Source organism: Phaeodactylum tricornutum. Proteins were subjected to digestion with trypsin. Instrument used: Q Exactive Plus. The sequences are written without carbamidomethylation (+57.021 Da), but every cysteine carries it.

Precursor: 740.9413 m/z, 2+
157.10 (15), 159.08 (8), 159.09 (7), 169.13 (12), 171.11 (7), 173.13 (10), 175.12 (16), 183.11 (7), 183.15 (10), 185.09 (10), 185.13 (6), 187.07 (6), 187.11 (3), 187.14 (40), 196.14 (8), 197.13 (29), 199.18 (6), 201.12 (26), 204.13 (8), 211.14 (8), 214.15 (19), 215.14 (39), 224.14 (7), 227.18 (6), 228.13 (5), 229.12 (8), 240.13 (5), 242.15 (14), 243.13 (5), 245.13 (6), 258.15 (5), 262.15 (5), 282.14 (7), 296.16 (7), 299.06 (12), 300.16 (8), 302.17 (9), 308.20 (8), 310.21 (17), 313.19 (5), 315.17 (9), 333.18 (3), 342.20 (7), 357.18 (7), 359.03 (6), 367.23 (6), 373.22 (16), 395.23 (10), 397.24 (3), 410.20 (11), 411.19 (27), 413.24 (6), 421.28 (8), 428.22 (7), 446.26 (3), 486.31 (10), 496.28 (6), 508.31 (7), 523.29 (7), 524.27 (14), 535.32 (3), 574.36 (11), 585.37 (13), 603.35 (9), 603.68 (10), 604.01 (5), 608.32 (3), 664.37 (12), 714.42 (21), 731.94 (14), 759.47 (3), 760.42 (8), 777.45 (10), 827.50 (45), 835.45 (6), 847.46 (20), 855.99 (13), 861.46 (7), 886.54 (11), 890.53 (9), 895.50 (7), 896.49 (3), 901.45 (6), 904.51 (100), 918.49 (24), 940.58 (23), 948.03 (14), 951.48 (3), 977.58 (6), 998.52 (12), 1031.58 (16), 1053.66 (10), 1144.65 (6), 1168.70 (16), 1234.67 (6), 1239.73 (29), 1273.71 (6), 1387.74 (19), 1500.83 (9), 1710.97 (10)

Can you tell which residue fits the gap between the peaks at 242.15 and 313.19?
The distance between the peaks is 71.04, which fits the residue mass of alanine (A), 71.04.

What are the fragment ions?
[(175.12, "y1 +R"), (373.22, "y3 +PT"), (486.31, "y4 +L"), (585.37, "y5 +V"), (714.42, "y6 +E"), (827.50, "y7 +I"), (940.58, "y8 +I"), (1053.66, "y9 +L"), (1168.70, "y10 +D"), (1239.73, "y11 +A"), (242.15, "b2 +QL"), (313.19, "b3 +A"), (428.22, "b4 +D"), (224.14, "b2-H2O"), (296.16, "b3-NH3"), (410.20, "b4-H2O"), (411.19, "b4-NH3"), (523.29, "b5-H2O"), (524.27, "b5-NH3"), (977.58, "b9-H2O"), (214.15, "a2"), (731.94, "precursor-H2O(2+)"), (300.16, "internal LAD"), (310.21, "internal VLP"), (342.20, "internal DLI"), (413.24, "internal LADL")]

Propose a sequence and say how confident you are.
QLADLIIEVLPTR
Certainty: very high
Also possible: none in contention

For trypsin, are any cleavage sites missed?
There are none.

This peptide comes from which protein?
Phosphoribulokinase (Prk, B5Y5F0), residues 237 to 249.